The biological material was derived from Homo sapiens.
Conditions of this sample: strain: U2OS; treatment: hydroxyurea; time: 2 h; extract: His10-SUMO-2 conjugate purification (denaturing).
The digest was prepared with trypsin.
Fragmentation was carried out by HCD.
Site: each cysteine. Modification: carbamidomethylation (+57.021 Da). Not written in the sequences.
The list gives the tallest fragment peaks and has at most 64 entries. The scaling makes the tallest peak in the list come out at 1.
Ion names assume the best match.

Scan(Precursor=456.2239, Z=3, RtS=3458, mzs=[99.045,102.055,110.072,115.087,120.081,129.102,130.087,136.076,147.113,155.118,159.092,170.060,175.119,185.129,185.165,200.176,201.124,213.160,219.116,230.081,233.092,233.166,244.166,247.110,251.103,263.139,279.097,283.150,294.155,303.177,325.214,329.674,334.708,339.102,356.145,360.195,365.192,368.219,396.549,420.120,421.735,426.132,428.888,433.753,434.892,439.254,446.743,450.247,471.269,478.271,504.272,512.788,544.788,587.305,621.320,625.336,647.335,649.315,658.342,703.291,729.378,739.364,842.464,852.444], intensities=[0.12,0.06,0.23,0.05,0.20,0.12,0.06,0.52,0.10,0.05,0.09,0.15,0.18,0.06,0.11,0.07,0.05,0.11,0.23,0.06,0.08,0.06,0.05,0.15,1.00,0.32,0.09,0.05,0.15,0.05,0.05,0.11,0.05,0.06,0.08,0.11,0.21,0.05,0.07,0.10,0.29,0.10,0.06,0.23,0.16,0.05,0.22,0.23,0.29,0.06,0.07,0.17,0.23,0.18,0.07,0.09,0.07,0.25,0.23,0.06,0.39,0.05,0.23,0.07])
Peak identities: y1 +R (175.119), y2 +Q (303.177), y3 +F (450.247), y4 +H (587.305), y4^2 (294.155), y5 +A (658.342), y5^2 (329.674), y6 +A (729.378), y6^2 (365.192), y7 +L (842.464), y7^2 (421.735), y8^2 +V (471.269), y9^2 +M[+15.9949] (544.788), b2 +DY (279.097), b3 +M[+15.9949] (426.132), y9-CH4SO^2 (512.788), a2 (251.103), precursor-CH4SO^3 (434.892), internal-LA (185.129), internal-VL-CO (185.165), internal-VL (213.160), internal-M[+15.9949]V-CO (219.116), internal-M[+15.9949]V (247.110), internal-M[+15.9949]VL (360.195), immonium H (110.072), immonium F (120.081), immonium Y (136.076)
Peptide matches: {"DYM[+15.9949]VLAAHFQR": "99%"}
Mods: oxidation on M3
Theoretical neutral mass: 1365.6500 Da
Share of listed intensity explained: 64%
Bonds covered: 9 of 10
Protein: Zinc finger protein 592 (ZNF592, Q92610)
Precursor neutral mass: 1365.650 Da